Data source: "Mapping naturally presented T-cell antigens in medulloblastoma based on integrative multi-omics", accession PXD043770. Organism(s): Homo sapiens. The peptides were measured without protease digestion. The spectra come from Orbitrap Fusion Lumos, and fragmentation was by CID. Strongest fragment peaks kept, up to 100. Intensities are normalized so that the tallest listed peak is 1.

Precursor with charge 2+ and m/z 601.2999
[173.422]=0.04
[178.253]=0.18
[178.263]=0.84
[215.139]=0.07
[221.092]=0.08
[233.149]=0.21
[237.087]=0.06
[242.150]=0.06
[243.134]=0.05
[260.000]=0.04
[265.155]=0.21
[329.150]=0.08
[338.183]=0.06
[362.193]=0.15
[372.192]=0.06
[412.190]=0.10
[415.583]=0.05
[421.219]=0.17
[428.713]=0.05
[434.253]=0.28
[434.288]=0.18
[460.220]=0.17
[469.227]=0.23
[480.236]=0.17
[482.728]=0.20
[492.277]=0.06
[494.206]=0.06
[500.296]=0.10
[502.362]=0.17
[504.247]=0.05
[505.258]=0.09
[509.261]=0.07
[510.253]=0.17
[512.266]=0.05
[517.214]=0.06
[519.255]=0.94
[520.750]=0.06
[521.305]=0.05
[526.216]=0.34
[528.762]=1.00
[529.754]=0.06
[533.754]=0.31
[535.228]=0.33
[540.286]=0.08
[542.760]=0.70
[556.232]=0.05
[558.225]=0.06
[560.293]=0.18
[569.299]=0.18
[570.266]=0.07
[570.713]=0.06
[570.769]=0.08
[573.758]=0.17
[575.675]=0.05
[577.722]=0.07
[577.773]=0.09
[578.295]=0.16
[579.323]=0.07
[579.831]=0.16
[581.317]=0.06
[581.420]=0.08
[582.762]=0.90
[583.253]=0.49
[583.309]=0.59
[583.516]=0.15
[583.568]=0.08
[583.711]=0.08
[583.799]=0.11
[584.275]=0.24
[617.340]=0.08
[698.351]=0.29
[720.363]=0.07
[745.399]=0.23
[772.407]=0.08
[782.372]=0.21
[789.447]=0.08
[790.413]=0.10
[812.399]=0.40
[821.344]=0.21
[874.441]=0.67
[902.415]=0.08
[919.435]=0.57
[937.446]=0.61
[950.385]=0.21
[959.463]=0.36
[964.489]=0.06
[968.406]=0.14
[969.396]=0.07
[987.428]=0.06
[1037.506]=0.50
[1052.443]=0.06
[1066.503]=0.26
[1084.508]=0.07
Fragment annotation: 265.155 y_2 +FV, 412.190 y_3 +M[+15.9949], 540.286 y_4 +K, 698.351 y_6 +GT, 812.399 y_7 +N, 959.463 y_8 +F, 480.236 y_8^2+, 243.134 b_2 +EI, 504.247 b_4 +FN, 790.413 b_7 +GTK, 937.446 b_8 +M[+15.9949], 469.227 b_8^2+, 1084.508 b_9 +F, 542.760 b_9^2+, 372.192 b_3-H2O, 772.407 b_7-H2O, 919.435 b_8-H2O, 460.220 b_8-H2O^2+, 1066.503 b_9-H2O, 533.754 b_9-H2O^2+, 215.139 a_2, 569.299 precursor-CH4SO^2+
Call: EIFNGTKM[+15.9949]FV (confidence 99%)
Elemental formula: C55H84N12O16S | Explained intensity: 28% | Bond coverage: 7 of 9 | From protein: Protein XRP2 (RP2, O75695) | Residues whose order the peaks leave open: E1-I2, G5-T6
Further peaks fit a co-eluting peptide: RTYPVQEYF, 2+, precursor 601.80. Ions: 329.150 y_2, 421.219 b_3, 617.340 b_5, 745.399 b_6, 782.372 y_6, 874.441 b_7, 1037.506 b_8